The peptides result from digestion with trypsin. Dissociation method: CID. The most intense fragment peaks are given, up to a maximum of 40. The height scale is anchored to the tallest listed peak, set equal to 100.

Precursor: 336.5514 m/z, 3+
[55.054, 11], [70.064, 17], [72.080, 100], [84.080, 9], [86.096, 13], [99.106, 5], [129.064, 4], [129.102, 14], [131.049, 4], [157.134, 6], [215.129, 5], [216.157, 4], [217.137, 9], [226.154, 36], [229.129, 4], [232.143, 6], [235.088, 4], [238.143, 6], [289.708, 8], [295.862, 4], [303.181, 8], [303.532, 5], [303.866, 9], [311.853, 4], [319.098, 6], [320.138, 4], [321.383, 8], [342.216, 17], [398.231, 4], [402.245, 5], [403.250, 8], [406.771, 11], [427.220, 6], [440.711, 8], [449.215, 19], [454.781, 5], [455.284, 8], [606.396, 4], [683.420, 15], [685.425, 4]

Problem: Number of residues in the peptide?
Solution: Peptide length = 9 residues.

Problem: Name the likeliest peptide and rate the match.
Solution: VPKPIAVQR - high, 98%

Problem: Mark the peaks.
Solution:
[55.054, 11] unassigned, [70.064, 17] imm P, [72.080, 100] imm V, [84.080, 9] imm K-17, [86.096, 13] imm L/I, [99.106, 5] unassigned, [129.064, 4] unassigned, [129.102, 14] unassigned, [131.049, 4] unassigned, [157.134, 6] unassigned, [215.129, 5] unassigned, [216.157, 4] unassigned, [217.137, 9] unassigned, [226.154, 36] internal PK, [229.129, 4] unassigned, [232.143, 6] unassigned, [235.088, 4] unassigned, [238.143, 6] unassigned, [289.708, 8] unassigned, [295.862, 4] unassigned, [303.181, 8] y2, [303.532, 5] unassigned, [303.866, 9] unassigned, [311.853, 4] unassigned, [319.098, 6] unassigned, [320.138, 4] unassigned, [321.383, 8] unassigned, [342.216, 17] y6^2, [398.231, 4] unassigned, [402.245, 5] y3, [403.250, 8] unassigned, [406.771, 11] unassigned, [427.220, 6] unassigned, [440.711, 8] unassigned, [449.215, 19] unassigned, [454.781, 5] y8^2, [455.284, 8] unassigned, [606.396, 4] b6, [683.420, 15] y6, [685.425, 4] unassigned

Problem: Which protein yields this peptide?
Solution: non-specific serine/threonine protein kinase (rio1, I3R0X6), residues 161 to 169.

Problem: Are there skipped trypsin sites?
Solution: It has none.

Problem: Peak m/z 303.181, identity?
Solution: Peak m/z 303.181 -> y2: the last 2 residues (QR), charge 1+.